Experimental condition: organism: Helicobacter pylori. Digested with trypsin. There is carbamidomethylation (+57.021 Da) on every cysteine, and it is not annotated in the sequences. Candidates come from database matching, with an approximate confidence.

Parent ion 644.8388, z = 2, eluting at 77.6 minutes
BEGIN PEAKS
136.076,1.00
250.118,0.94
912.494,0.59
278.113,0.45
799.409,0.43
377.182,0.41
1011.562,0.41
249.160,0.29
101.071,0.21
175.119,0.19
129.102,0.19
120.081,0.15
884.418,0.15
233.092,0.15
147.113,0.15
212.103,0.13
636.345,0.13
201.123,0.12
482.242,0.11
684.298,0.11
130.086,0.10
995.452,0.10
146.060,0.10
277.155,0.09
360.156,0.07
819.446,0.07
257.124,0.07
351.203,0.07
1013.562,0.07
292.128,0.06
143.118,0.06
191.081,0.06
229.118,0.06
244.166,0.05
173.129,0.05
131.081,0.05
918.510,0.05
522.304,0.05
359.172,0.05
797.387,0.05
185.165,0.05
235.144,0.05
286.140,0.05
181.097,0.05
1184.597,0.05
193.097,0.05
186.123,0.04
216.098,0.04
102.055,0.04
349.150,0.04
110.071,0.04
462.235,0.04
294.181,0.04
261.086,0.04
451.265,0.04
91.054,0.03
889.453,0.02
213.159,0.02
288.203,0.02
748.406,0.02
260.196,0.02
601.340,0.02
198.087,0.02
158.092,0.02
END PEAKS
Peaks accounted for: 175.119 [y1 +R]; 288.203 [y2 +L]; 451.265 [y3 +Y]; 522.304 [y4 +A]; 636.345 [y5 +N]; 799.409 [y6 +Y]; 912.494 [y7 +I]; 1011.562 [y8 +V]; 278.113 [b2 +NY]; 377.182 [b3 +V]; 158.092 [y1-NH3]; 261.086 [b2-NH3]; 359.172 [b3-H2O]; 360.156 [b3-NH3]; 250.118 [a2]; 185.165 [int(VI-CO)]; 213.159 [int(VI)]; 249.160 [int(IY-CO)]; 277.155 [int(IY)]; 349.150 [int(YNA)]; 462.235 [int(IYNA)]; 136.076 [Y immonium]
Peptide call: NYVIYNAYLR
P(correct): 0.99
Monoisotopic mass: 1287.6612 Da
Mass error: +1.5 ppm
Intensity explained: 63%
Cleavages seen: 8 of 9
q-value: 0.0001
Precursor neutral mass: 1287.663 Da